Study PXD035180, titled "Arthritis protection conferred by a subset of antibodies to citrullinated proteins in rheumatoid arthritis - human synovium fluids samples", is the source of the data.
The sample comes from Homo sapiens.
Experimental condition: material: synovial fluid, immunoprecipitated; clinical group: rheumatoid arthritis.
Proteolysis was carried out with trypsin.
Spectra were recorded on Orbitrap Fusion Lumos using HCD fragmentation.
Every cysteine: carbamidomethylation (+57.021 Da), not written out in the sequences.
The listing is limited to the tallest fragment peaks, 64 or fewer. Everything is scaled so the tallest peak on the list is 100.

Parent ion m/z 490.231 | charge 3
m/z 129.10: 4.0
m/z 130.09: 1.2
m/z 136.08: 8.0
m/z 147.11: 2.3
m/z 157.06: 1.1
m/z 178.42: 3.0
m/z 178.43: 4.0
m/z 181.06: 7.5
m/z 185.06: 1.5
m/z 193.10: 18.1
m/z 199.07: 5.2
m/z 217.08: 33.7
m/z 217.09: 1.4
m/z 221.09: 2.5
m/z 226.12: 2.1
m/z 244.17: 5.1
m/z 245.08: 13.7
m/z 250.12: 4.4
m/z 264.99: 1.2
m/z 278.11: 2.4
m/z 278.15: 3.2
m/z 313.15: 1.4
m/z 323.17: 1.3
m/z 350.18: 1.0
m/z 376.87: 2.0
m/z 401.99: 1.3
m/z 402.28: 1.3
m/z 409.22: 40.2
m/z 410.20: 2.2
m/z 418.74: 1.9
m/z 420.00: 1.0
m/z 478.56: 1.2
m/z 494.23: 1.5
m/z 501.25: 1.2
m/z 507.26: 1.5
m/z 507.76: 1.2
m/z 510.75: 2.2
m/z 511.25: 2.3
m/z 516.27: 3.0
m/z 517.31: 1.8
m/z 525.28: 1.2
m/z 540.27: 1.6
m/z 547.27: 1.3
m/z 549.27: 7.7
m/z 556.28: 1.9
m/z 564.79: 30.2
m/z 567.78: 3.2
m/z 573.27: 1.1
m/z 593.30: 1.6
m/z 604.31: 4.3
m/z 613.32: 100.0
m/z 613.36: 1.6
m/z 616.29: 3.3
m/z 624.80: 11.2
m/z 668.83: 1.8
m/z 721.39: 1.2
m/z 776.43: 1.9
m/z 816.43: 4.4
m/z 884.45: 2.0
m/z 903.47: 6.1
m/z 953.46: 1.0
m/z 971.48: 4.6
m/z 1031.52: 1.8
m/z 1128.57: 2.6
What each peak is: {"193.10": "a2", "624.80": "y10²⁺", "136.08": "immonium Y", "971.48": "y8", "129.10": "y1-H2O", "616.29": "y10-NH3²⁺", "278.15": "y2", "567.78": "y9²⁺", "221.09": "b2", "147.11": "y1", "884.45": "y7", "593.30": "y5", "494.23": "y4", "721.39": "y6", "130.09": "y1-NH3", "953.46": "y8-H2O"}
First choice: GYNYSYKVSEMK
Match probability: 99%
Other possibilities: nothing close
Formula: C66H97N15O21S; Calculated monoisotopic mass: 1467.6704 Da; Share of listed intensity explained: 18%; Cleavages seen: 9 of 11; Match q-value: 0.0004; Taxon: Homo sapiens; Neutral mass: 1467.671 Da; Order taken from the database: G1-Y2, S9-E10